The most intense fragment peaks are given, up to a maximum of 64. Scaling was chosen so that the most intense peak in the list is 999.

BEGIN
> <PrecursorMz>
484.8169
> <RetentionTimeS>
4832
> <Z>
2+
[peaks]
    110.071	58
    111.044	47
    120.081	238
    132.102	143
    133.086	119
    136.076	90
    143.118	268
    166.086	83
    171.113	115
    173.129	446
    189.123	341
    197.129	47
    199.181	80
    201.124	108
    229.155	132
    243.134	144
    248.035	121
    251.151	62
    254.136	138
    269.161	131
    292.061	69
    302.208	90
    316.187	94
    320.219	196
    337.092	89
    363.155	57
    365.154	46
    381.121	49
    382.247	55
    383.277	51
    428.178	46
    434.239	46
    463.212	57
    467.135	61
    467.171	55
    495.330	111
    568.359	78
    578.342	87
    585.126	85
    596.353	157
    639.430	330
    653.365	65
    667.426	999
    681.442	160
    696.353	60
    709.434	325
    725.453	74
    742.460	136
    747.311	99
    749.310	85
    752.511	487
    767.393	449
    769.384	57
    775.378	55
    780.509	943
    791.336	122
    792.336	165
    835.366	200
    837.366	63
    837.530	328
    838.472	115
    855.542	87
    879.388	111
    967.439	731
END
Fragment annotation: y1 +I (132.102); y2 +G (189.123); y3 +L (302.208); y7 (742.460); y8 +L (855.542); b3 +LLR (383.277); b5 +QG (568.359); b6 +V (667.426); b7 +L (780.509); b8 +G (837.530); y2-18 (171.113); b7-17(2+) (382.247); a2 (199.181); a6 (639.430); a7 (752.511)
Best hit: LLRQGVLGI
Confidence in the match: high, 99%
Runners-up: none
Mods: none; Share of listed intensity explained: 40%; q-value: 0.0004; Precursor neutral mass: 967.619 Da; Order not fixed by the main ion series: Q4-G5

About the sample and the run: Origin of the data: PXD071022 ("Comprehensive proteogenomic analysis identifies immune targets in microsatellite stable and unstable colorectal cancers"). The sample analysed here came from Homo sapiens. The sample: material: primary tumor tissue (colon); clinical group: colorectal adenocarcinoma; extract: HLA class I peptides (W6/32 immunoprecipitation). These are peptides measured without any protease digest. Run on Orbitrap Ascend.